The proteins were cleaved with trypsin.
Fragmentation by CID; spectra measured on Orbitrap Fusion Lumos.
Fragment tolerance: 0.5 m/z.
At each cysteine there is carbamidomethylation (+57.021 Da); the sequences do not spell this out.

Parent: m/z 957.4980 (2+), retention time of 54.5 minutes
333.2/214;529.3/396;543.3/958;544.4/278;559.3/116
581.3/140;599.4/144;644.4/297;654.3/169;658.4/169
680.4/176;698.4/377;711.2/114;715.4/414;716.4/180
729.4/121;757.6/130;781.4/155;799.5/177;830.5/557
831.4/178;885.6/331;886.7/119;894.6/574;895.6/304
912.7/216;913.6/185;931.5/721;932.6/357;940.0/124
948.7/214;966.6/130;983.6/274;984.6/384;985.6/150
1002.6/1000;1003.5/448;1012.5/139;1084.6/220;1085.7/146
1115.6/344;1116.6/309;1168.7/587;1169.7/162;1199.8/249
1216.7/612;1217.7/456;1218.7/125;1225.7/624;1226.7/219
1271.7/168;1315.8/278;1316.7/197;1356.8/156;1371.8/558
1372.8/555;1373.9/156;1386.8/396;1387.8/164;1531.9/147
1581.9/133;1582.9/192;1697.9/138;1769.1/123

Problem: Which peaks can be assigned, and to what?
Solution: y3 +DAK 333.2, y5 +PI 543.3, y6 +D 658.4, y7 +G 715.4, y8 +D 830.5, y9 +T 931.5, y10 +A 1002.6, y11 +L 1115.6, y12 +T 1216.7, y13 +V 1315.8, y14 +A 1386.8, b7 599.4, b8 +V 698.4, b9 +T 799.5, b10 +L 912.7, b11 +A 983.6, b12 +T 1084.6, b13 +D 1199.8, b15 +GD 1371.8, b17 +PI 1581.9, b7-18 581.3, b8-18 680.4, b9-18 781.4, b10-18 894.6, b11-17 966.6, parent-18(2+) 948.7, y5 isotope 544.4, y7 isotope 716.4, y8 isotope 831.4, b10-18 isotope 895.6, y9 isotope 932.6, y10 isotope 1003.5, b12 isotope 1085.7, y12 isotope 1217.7, y13 isotope 1316.7, b15 isotope 1372.8, y14 isotope 1387.8

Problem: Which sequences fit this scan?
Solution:
  AAQLGSAVTLATDGDPIDAK, high, 99%

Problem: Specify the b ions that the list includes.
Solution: b7, b8, b9, b10, b11, b12, b13, b15 and b17.

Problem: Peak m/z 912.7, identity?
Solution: m/z 912.7 corresponds to b10, i.e. the first 10 residues (AAQLGSAVTL), charge 1+.

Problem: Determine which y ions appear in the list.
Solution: y3, y5, y6, y7, y8, y9, y10, y11, y12, y13 and y14.